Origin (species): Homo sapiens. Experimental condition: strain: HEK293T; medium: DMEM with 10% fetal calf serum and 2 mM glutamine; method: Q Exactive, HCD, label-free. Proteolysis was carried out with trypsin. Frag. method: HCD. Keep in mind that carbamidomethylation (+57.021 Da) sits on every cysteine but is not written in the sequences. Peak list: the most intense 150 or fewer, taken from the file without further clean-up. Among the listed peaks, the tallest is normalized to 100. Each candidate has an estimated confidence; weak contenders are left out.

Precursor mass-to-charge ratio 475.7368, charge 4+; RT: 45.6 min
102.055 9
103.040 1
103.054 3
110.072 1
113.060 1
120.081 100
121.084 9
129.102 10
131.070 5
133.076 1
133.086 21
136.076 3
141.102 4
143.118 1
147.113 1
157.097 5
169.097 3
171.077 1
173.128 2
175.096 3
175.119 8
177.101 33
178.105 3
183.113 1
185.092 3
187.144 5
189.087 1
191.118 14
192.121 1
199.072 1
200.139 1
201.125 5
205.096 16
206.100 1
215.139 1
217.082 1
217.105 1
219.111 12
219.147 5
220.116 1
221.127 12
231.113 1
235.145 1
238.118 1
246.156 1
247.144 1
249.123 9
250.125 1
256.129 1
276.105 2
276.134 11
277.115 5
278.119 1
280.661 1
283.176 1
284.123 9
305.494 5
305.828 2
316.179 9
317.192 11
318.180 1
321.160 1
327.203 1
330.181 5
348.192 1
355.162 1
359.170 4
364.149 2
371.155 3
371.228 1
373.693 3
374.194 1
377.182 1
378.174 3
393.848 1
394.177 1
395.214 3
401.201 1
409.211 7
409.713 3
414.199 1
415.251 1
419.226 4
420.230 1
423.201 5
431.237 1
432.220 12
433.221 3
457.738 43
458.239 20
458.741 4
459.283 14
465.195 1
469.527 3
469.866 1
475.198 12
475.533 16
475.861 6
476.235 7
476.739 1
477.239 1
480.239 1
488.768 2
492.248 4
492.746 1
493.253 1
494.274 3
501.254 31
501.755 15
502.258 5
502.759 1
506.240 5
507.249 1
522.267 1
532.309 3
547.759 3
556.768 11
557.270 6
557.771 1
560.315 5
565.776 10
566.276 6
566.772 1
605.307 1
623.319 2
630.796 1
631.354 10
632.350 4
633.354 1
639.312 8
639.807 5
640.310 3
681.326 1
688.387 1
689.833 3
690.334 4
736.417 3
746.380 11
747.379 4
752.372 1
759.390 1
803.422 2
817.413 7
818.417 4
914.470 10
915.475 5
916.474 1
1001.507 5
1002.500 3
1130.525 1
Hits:
#1 GFAFVTFESPADAKDAAR: 99%
Modified residues: none; Calculated monoisotopic mass: 1898.9163 Da; Mass error: +1.0 ppm; Cleavages seen: 16 of 17; Measured neutral mass: 1898.918 Da
Interpreted peaks:
ion	m/z
imm(F)	120.081
y9^2+	457.738
a2	177.101
y10^2+	501.254
y9^2+ isotope	458.239
b2	205.096
y10^2+ isotope	501.755
int FA-CO	191.118
int TF-CO	221.127
y4	432.220
int FA	219.111
y7	746.380
b3	276.134
y11-H2O^2+	556.768
y3	317.192
y6	631.354
y11^2+	565.776
y9	914.470
int PAD	284.123
imm(F) isotope	121.084
y6^2+	316.179
imm(E)	102.055
int TF	249.123
y12^2+	639.312
y1	175.119
y8	817.413
y8^2+	409.211
y11^2+ isotope	566.276
y11-H2O^2+ isotope	557.270
y5	560.315
int FV-CO	219.147
int VT	201.125
y9^3+	305.494
y10	1001.507
y10^2+ 2nd isotope	502.258
int SP-CO	157.097
y9 isotope	915.475
int FVT-H2O	330.181
b4	423.201
y13^2+ isotope	690.334
int PA-CO	141.102
y10-H2O^2+	492.248
y9^2+ 2nd isotope	458.741
y7 isotope	747.379
int AFVT	419.226
y8 isotope	818.417
y13^2+	689.833
y7^2+	373.693
a2 isotope	178.105
int SP	185.092
y4 isotope	433.221
int PA	169.097
a5	494.274
int SPAD	371.155
y8^2+ isotope	409.713
int FES	364.149
y9^3+ isotope	305.828
b6	623.319
int VT-CO	173.128
int TF-H2O	231.113
b6-H2O	605.307
int FVT	348.192
y10-H2O^2+ isotope	492.746
int ES-H2O	199.072
y11-H2O^2+ 2nd isotope	557.771
y7^2+ isotope	374.194
int AK	200.139
int AFVT isotope	420.230
int TFES	465.195
int FV	247.144
y13-NH3^2+	681.326
int TF isotope	250.125
int PADA	355.162
int AFV	318.180
int ES-CO	189.087
b2 isotope	206.100
int VT-H2O	183.113
int FA isotope	220.116
int ES	217.082
b7-H2O	752.372
int SPA	256.129
int SPA-H2O	238.118
y9 2nd isotope	916.474
b5	522.267
y10-H2O^2+ 2nd isotope	493.253
y12-NH3^2+	630.796
int FA-CO isotope	192.121
y5^2+	280.661
y10^2+ 3rd isotope	502.759
y2	246.156